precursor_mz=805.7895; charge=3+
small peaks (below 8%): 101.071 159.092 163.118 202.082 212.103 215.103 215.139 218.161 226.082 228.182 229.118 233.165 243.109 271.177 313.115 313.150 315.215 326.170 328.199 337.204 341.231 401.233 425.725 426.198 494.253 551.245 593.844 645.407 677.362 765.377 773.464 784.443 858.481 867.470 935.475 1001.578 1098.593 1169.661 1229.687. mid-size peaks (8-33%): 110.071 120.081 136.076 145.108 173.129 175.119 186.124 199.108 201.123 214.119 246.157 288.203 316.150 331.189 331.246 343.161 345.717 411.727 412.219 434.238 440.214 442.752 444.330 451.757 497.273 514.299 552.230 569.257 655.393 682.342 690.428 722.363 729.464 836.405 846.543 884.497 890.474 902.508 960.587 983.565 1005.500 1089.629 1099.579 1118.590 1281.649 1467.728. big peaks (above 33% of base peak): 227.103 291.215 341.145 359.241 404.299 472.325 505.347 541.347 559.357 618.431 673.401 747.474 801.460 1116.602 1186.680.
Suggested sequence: (+144.10)-TILSNQTVDIPENVEITLK(+144.10)
Confidence: very high, 99%
Theoretical neutral mass: 2414.3512 Da; Mass error: -1.9 ppm; Intensity explained: 74%; Bonds covered: 18 of 18; Stretches of unproven order: none
Fragment annotation: 101.071 imm Q; 145.108 tag ion; 173.129 int. LS-CO; 186.124 int. NV-CO; 199.108 int. PE-CO; 201.123 int. LS; 202.082 int. SN; 214.119 int. NV; 215.103 int. VD; 215.139 int. IT; 218.161 a1; 227.103 int. PE; 229.118 int. DI; 243.109 int. NQ; 246.157 b1; 291.215 y1; 316.150 int. TVD; 326.170 int. DIP; 331.246 a2; 341.145 int. PEN; 341.231 b2-H2O; 343.161 int. ENV; 359.241 b2; 404.299 y2; 440.214 int. PENV; 444.330 a3; 472.325 b3; 505.347 y3; 541.347 b4-H2O; 559.357 b4; 569.257 int. PENVE; 593.844 y9(2+); 618.431 y4; 645.407 a5; 655.393 b5-H2O; 673.401 b5; 682.342 int. PENVEI; 729.464 y5-H2O; 747.474 y5; 773.464 a6; 801.460 b6; 846.543 y6; 884.497 b7-H2O; 902.508 b7; 960.587 y7; 983.565 b8-H2O; 1001.578 b8; 1089.629 y8; 1098.593 b9-H2O; 1099.579 b9-NH3; 1116.602 b9; 1169.661 y9-NH3; 1186.680 y9; 1229.687 b10

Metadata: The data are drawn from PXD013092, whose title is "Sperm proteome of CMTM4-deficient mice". The sample was prepared from Mus musculus. Sample details: material: sperm; itraq mix: Cmtm4 knockout and wild type. The proteins had been digested by trypsin. MS instrument: Q Exactive.